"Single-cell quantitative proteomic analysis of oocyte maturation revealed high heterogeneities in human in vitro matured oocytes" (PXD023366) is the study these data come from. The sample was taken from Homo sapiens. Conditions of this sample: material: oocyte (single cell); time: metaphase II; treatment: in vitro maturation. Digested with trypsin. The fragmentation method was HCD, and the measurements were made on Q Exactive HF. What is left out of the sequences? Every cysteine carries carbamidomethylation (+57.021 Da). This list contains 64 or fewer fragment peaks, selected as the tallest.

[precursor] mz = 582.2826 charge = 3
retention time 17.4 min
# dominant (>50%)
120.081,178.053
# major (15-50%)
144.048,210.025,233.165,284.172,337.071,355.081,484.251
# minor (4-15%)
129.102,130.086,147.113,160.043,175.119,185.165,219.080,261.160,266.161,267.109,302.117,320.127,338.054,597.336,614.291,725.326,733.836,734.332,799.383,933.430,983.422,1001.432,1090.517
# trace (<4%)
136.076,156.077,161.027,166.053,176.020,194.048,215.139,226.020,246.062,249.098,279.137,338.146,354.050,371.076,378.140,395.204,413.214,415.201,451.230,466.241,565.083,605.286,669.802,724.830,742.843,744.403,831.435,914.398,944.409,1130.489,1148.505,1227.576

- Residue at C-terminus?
  It is lysine (K).

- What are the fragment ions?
  y1 at 147.113, y2 at 284.172, y3 at 413.214, y4 at 484.251, y5 at 597.336, y6 at 744.403, y7 at 831.435, y10 at 1090.517, y11 at 1227.576, y11^2+ at 614.291, y13^2+ at 742.843, b2 at 261.160, b8 at 914.398, b9 at 1001.432, b10 at 1148.505, y1-H2O at 129.102, y1-NH3 at 130.086, y2-H2O at 266.161, y3-H2O at 395.204, y4-H2O at 466.241, y11-H2O^2+ at 605.286, y12-H2O^2+ at 669.802, y13-H2O^2+ at 733.836, y13-NH3^2+ at 734.332, b9-H2O at 983.422, b10-H2O at 1130.489, a2 at 233.165, EH-H2O internal at 249.098, EH internal at 267.109, AEH internal at 338.146, LAEH internal at 451.230, immonium F at 120.081

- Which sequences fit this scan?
  FLQEHGSDSFLAEHK
Estimated confidence: 0.99

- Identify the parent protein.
  Peptidyl-prolyl cis-trans isomerase FKBP3 (FKBP3, Q00688), residues 28 to 42.

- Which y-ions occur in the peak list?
  y1, y2, y3, y4, y5, y6, y7, y10, y11 and y13.

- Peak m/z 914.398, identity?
  The ion at m/z 914.398 is b8, corresponding to the first 8 residues (FLQEHGSD), charge 1+.

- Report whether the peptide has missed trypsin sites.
  No missed sites.